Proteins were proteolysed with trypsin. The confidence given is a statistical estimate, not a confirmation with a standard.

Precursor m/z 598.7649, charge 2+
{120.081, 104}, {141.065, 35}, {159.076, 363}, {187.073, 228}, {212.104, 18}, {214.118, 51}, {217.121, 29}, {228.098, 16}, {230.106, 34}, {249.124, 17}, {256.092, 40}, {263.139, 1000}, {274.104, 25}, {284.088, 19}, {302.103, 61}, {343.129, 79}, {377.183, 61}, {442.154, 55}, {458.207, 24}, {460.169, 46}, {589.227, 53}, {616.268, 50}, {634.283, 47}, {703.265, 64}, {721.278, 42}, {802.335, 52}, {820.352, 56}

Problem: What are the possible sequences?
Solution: DADGTFNVNPF
Probability: 99%

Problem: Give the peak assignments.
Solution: {"y2": 263.139, "y3": 377.183, "b2": 187.073, "b3": 302.103, "b5": 460.169, "b7": 721.278, "b8": 820.352, "b3-H2O": 284.088, "b5-H2O": 442.154, "b6-H2O": 589.227, "b7-H2O": 703.265, "b8-H2O": 802.335, "a2": 159.076, "a3": 274.104, "int NP": 212.104, "int NV": 214.118, "int TF": 249.124, "imm F": 120.081}

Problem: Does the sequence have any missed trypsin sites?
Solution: Missed cleavages: none.